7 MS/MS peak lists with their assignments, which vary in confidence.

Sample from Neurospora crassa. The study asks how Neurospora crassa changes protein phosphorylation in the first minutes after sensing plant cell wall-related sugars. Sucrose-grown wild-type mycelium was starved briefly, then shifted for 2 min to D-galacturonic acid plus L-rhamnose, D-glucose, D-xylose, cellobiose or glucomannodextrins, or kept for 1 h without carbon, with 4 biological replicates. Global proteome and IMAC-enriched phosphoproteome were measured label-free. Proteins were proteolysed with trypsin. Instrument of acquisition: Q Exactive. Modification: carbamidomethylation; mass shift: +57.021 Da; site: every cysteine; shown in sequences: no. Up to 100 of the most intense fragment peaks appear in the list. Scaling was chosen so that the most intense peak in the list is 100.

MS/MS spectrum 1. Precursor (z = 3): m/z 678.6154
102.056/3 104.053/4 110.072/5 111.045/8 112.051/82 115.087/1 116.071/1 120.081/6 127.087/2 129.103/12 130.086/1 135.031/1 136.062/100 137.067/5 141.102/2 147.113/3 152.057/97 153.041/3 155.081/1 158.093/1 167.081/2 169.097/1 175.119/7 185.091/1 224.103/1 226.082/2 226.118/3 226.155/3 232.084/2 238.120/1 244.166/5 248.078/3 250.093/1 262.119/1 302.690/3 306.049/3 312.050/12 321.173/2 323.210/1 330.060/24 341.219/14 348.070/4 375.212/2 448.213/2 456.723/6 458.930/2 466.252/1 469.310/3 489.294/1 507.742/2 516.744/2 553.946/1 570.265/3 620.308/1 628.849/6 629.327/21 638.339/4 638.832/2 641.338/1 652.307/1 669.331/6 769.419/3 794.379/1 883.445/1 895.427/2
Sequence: QRTDS[+79.9663]VMS[+79.9663]AENADKPPK, toss-up; or QRT[+79.9663]DSVMS[+79.9663]AENADKPPK, toss-up
Localization is not certain.
Protein: Uncharacterized protein (NCU07003, Q7SAE8)
Marked peaks, assuming the first:
102.056 → Imm-E
104.053 → Imm-M
129.103 → y1-H2O
130.086 → y1-NH3
147.113 → y1
226.155 → y2-H2O
244.166 → y2
323.210 → y3-H2O
341.219 → y3
469.310 → y4
570.265 → b5-H3PO4
669.331 → b6-H3PO4
769.419 → y7

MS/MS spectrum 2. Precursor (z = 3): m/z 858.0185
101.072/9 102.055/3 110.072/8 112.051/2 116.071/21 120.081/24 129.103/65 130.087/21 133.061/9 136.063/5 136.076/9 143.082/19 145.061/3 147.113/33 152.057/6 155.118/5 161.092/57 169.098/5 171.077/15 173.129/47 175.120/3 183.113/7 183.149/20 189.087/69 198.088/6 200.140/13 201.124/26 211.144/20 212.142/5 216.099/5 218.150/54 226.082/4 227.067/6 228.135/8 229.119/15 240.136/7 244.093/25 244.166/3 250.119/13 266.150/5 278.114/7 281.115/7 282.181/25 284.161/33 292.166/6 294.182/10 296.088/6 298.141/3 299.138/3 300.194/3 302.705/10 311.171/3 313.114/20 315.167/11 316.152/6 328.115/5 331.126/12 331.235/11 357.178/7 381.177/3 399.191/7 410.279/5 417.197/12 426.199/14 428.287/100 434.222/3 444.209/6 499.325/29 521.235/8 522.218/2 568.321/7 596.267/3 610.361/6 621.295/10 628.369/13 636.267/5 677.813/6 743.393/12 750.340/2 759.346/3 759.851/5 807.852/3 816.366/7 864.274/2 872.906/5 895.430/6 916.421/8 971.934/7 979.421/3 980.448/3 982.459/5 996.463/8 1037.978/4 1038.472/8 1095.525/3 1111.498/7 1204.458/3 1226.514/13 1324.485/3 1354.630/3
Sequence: TSIDQSINYKDDS[+79.9663]S[+79.9663]DDEAPLAK, toss-up; or TSIDQS[+79.9663]INYKDDS[+79.9663]SDDEAPLAK, long shot; or TSIDQS[+79.9663]INYKDDSS[+79.9663]DDEAPLAK, long shot
Localization is not certain.
Marked peaks, assuming the first:
101.072 → Imm-Q
102.055 → Imm-E
129.103 → y1-H2O
130.087 → y1-NH3
136.076 → Imm-Y
147.113 → y1
161.092 → a2
169.098 → int. AP
171.077 → b2-H2O
183.149 → int. PL-CO
189.087 → b2
198.088 → int. QS-H2O
200.140 → y2-H2O
201.124 → y2-NH3
211.144 → int. PL
216.099 → int. QS
218.150 → y2
228.135 → int. IN
229.119 → int. ID
244.093 → int. DQ
250.119 → int. NY-CO
278.114 → int. NY
282.181 → int. APL
284.161 → b3-H2O
292.166 → int. YK
298.141 → int. EAP
313.114 → int. DQS-H2O
315.167 → int. SIN
316.152 → int. SID
331.126 → int. DQS
331.235 → y3
357.178 → int. IDQ
399.191 → b4-H2O
410.279 → y4-H2O
417.197 → b4
428.287 → y4
444.209 → int. SIDQ
499.325 → y5
521.235 → int. NYKD
522.218 → int. YKDD
610.361 → y6-H2O
628.369 → y6
743.393 → y7
1204.458 → b21-H2O++
1324.485 → y12-H3PO4

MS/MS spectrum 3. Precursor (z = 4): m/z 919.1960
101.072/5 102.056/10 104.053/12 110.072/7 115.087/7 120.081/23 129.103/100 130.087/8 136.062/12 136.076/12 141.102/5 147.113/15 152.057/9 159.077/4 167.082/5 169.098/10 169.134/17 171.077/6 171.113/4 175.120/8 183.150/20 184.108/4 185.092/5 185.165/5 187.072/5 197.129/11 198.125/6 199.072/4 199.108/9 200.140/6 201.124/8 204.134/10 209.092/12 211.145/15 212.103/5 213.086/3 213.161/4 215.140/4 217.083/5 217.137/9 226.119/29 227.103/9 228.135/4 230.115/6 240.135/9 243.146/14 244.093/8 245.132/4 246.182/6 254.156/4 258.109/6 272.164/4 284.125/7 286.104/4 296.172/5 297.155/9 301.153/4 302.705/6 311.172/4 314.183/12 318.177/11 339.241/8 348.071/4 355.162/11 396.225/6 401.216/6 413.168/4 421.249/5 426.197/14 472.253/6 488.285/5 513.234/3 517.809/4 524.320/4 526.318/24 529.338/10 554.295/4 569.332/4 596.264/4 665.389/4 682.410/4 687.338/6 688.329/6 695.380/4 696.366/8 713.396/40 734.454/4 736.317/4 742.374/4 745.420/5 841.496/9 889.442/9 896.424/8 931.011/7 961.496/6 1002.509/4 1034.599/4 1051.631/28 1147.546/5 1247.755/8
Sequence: NKASATDSANES[+79.9663]ESAAAKPQEASTPVPIKPQAVNGK, long shot; or NKASATDSANESES[+79.9663]AAAKPQEASTPVPIKPQAVNGK, long shot; or NKASATDS[+79.9663]ANESESAAAKPQEASTPVPIKPQAVNGK, long shot; or NKASATDSANESESAAAKPQEAST[+79.9663]PVPIKPQAVNGK, long shot
Localization is not certain.
Protein: Uncharacterized protein (NCU03083, Q7SDS7)
Marked peaks, assuming the first:
101.072 → Imm-Q
102.056 → Imm-E
129.103 → y1-H2O
130.087 → y1-NH3
147.113 → y1
204.134 → y2
212.103 → int. ASA-H2O
226.119 → b2-NH3
230.115 → int. ASA
243.146 → b2
296.172 → b3-H2O
297.155 → b3-NH3
301.153 → y3-NH3
314.183 → b3
318.177 → y3
339.241 → int. PIK
355.162 → int. PQE
396.225 → int. PQAV
401.216 → b4
421.249 → y8++
426.197 → int. PQEA
472.253 → b5
488.285 → y5
513.234 → int. PQEAS
517.809 → y10-NH3++
526.318 → y10++
688.329 → b7
696.366 → y7-NH3
713.396 → y7
745.420 → y15-NH3++
841.496 → y8
931.011 → y18++
1034.599 → y10-NH3
1051.631 → y10
1247.755 → y12

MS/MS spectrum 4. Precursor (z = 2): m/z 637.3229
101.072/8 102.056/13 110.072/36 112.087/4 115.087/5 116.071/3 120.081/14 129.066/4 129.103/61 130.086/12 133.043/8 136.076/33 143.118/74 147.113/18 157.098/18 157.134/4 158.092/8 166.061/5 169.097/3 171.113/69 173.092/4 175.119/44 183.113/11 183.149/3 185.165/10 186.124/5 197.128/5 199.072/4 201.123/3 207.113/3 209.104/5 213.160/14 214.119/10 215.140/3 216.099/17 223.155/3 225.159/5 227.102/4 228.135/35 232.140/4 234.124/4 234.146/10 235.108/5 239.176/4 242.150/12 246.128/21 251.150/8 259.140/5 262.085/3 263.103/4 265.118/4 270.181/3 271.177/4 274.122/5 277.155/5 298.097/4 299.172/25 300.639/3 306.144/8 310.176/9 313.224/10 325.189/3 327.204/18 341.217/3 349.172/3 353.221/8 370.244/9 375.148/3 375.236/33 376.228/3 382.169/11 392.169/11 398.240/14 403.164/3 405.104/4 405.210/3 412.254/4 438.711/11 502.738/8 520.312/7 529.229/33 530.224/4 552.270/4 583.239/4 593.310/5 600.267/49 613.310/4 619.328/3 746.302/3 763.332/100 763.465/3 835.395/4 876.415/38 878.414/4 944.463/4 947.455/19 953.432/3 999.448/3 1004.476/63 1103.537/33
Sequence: AVVGAIYAHCGR, very likely
Error: -6.7 ppm | Explained intensity: 68% | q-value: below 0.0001 | Protein: Large ribosomal subunit protein mL44 (mrpl3, Q7SA88)
Marked peaks:
101.072 → int. GA-CO
110.072 → Imm-H
112.087 → Imm-R-NH3
129.066 → int. GA
129.103 → int. VG-CO
133.043 → Imm-C(cam)
136.076 → Imm-Y
143.118 → a2
157.098 → int. VG
158.092 → y1-NH3
171.113 → b2
175.119 → y1
207.113 → int. YA-CO
209.104 → int. AH
228.135 → int. VGA
232.140 → y2
235.108 → int. YA
242.150 → int. GAI
270.181 → b3
277.155 → int. IY
298.097 → int. HC
327.204 → b4
341.217 → int. VGAI
370.244 → a5
375.148 → y3-NH3
382.169 → y6++
392.169 → y3
398.240 → b5
405.210 → int. GAIY
438.711 → y7++
502.738 → y9++
529.229 → y4
552.270 → y10++
583.239 → y5-NH3
600.267 → y5
746.302 → y6-NH3
763.332 → y6
876.415 → y7
947.455 → y8
1004.476 → y9
1103.537 → y10

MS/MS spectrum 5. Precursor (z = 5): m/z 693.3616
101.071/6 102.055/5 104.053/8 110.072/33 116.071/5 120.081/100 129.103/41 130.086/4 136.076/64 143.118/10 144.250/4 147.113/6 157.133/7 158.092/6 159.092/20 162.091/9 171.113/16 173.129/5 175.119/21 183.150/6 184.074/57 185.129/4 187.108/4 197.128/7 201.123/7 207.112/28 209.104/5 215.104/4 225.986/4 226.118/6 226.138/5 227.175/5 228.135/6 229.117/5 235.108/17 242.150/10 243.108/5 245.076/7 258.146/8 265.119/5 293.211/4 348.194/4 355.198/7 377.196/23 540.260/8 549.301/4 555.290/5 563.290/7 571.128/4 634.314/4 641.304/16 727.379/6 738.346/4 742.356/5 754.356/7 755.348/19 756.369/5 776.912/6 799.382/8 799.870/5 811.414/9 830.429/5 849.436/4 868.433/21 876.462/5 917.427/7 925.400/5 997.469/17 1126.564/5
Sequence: FSPEKVDVMIVHAVSLLDELDKELNTYAMR, very likely
Error: +4.1 ppm | Explained intensity: 63% | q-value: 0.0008 | Protein: Nucleolar protein 58 (nop-58, Q8X066)
Marked peaks:
102.055 → Imm-E
104.053 → Imm-M
110.072 → Imm-H
120.081 → Imm-F
136.076 → Imm-Y
143.118 → int. AV-CO
158.092 → y1-NH3
171.113 → int. AV
173.129 → int. SL-CO
175.119 → y1
187.108 → int. VS
201.123 → int. SL
207.112 → a2
209.104 → int. HA
215.104 → int. VD
227.175 → int. LL
228.135 → int. LN
229.117 → int. LD
235.108 → b2
245.076 → int. DE
258.146 → int. EK
265.119 → int. TY
355.198 → int. PEK
377.196 → y3
540.260 → y4
563.290 → y9++
641.304 → y5
727.379 → b13++
755.348 → y6
776.912 → b14++
799.382 → y13++
868.433 → y7
997.469 → y8

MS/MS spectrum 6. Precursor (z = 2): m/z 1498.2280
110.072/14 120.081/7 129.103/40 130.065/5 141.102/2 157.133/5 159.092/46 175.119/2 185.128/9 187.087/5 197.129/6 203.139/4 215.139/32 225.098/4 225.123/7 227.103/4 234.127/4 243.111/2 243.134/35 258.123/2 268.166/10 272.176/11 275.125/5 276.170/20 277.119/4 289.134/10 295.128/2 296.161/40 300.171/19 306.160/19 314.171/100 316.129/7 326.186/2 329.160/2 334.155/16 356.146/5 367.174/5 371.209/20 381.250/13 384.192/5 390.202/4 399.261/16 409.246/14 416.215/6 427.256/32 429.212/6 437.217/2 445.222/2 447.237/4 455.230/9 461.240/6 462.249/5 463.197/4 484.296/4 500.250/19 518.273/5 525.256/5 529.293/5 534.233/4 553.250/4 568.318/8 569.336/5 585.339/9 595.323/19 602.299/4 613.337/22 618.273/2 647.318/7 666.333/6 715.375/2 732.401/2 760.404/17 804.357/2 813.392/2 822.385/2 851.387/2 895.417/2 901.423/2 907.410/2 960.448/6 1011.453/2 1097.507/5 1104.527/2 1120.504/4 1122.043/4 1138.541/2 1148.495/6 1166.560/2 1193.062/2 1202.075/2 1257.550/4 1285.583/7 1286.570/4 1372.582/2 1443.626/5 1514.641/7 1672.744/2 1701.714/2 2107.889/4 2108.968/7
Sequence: EIALWFKPEELNQWNHHSAAWIFE, very likely
Error: -1.3 ppm | Explained intensity: 67% | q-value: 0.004 | Protein: Nucleoside diphosphate kinase (ndk-1, Q9UUY8)
Marked peaks:
110.072 → Imm-H
120.081 → Imm-F
157.133 → int. IA-CO
159.092 → Imm-W
185.128 → int. IA
215.139 → a2
225.098 → int. HS
225.123 → b2-H2O
227.103 → int. PE
243.111 → int. NQ
243.134 → b2
258.123 → int. AW
272.176 → int. LW-CO
275.125 → int. HH
276.170 → int. FK
277.119 → y2-H2O
295.128 → y2
296.161 → b3-H2O
300.171 → int. LW
306.160 → int. WF-CO
314.171 → b3
329.160 → int. AAW
334.155 → int. WF
356.146 → int. PEE
367.174 → int. HSAA
371.209 → int. ALW
390.202 → y3-H2O
399.261 → a4
409.246 → b4-H2O
427.256 → b4
447.237 → int. LWF
462.249 → int. WFK
518.273 → int. ALWF
585.339 → a5
595.323 → b5-H2O
613.337 → b5
647.318 → y5-H2O
760.404 → b6
960.448 → y8
1097.507 → y9
1122.043 → b18-NH3++
1193.062 → b20-NH3++

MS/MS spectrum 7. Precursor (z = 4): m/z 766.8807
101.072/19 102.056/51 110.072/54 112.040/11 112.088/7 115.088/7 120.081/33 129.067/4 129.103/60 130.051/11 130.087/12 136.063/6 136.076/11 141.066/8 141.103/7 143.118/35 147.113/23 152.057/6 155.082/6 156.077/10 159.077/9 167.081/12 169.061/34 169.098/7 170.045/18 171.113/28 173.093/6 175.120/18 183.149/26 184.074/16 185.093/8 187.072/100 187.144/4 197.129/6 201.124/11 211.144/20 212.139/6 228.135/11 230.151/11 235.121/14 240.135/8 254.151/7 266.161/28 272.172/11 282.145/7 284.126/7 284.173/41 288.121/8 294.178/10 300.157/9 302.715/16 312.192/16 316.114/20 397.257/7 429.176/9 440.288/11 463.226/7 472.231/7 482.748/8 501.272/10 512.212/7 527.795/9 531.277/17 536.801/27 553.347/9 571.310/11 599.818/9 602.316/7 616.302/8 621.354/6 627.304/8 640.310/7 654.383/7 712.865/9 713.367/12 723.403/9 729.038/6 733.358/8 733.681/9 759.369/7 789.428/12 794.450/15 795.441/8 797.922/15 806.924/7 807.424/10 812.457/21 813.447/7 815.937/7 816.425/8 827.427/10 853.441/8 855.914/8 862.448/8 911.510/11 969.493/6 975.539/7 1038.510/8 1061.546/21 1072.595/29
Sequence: [+42.0106]-SGEPLTKVDSAVQGLEATS[+79.9663]PPKESHIHK, very likely
Error: +0.7 ppm | Explained intensity: 49% | Protein: DUF6699 domain-containing protein (NCU05498, Q7S6U1)
Marked peaks:
101.072 → Imm-Q
102.056 → a1
110.072 → Imm-H
129.103 → y1-H2O
130.051 → b1
130.087 → y1-NH3
147.113 → y1
159.077 → a2
169.061 → b2-H2O
187.072 → b2
266.161 → y2-H2O
282.145 → int. GLE-H2O
284.126 → int. GEP
284.173 → y2
288.121 → a3
300.157 → int. GLE
312.192 → int. PLT
316.114 → b3
397.257 → y3
440.288 → int. PLTK
527.795 → y9-H2O++
536.801 → y9++
571.310 → y10-H3PO4++
621.354 → y5
627.304 → b6
654.383 → int. PLTKVD
733.358 → y6-NH3
806.924 → y15-H3PO4++
807.424 → y15-H3PO4++ isotope
827.427 → b16++
855.914 → y15++
969.493 → b9
975.539 → y8
1038.510 → b10-H2O
1072.595 → y9